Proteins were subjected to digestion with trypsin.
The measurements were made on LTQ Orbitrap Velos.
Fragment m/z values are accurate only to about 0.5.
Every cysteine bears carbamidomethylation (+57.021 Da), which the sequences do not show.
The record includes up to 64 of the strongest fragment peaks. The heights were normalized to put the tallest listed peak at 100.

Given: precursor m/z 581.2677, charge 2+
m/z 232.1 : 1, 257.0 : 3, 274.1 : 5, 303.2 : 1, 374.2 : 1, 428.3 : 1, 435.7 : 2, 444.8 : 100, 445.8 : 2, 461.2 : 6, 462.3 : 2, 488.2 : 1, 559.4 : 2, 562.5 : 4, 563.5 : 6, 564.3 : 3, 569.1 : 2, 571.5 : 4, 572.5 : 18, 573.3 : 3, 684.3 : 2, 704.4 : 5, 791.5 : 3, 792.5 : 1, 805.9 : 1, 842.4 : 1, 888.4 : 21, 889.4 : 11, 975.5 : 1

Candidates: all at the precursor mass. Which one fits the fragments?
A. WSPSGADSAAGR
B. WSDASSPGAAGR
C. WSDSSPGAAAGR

WSPSGADSAAGR, listed as A. Tally of matched b and y ions: 11 for A, 8 for B and 9 for C.

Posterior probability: 99%
Assigned peaks: 232.1 (y(2)), 274.1 (b(2)), 303.2 (y(3)), 374.2 (y(4)), 435.7 (y(10)-18(2+)), 444.8 (y(10)(2+)), 461.2 (y(5)), 462.3 (y(5) isotope), 559.4 (y(6)-17), 572.5 (p-18(2+)), 704.4 (y(8)), 791.5 (y(9)), 792.5 (y(9) isotope), 888.4 (y(10)), 889.4 (y(10) isotope)